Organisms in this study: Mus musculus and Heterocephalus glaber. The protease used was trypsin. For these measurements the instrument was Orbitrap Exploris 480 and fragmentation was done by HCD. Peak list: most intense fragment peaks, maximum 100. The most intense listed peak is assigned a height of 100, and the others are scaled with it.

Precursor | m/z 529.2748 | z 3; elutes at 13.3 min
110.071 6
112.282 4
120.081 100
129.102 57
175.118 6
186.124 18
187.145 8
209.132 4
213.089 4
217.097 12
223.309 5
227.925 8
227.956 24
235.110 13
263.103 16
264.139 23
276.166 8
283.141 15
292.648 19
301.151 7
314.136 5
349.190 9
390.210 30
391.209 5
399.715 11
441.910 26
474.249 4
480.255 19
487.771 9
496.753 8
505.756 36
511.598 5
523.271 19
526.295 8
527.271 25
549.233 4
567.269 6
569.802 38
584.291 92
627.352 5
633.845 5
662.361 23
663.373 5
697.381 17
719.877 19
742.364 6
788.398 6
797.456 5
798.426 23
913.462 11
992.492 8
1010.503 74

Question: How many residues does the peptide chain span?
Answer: Residues: 14.

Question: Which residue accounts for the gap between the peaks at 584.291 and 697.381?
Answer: The spacing comes out at 113.090. That corresponds to leucine or isoleucine (L/I), residue mass 113.084.

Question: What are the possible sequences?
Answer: FDGKKPDTLGHNTR
Probability correct: 0.99

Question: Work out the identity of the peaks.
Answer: 175.118 y1, 276.166 y2, 390.210 y3, 527.271 y4, 264.139 y4^2, 584.291 y5, 292.648 y5^2, 697.381 y6, 349.190 y6^2, 798.426 y7, 399.715 y7^2, 913.462 y8, 1010.503 y9, 505.756 y9^2, 569.802 y10^2, 633.845 y11^2, 662.361 y12^2, 441.910 y12^3, 719.877 y13^2, 480.255 y13^3, 263.103 b2, 788.398 b7, 567.269 y5-NH3, 391.209 y7-NH3^2, 992.492 y9-H2O, 496.753 y9-H2O^2, 235.110 a2, 523.271 precursor-H2O^3, 186.124 int. GK, 213.089 int. PD, 301.151 int. DGK, 314.136 int. PDT, 110.071 H immonium, 120.081 F immonium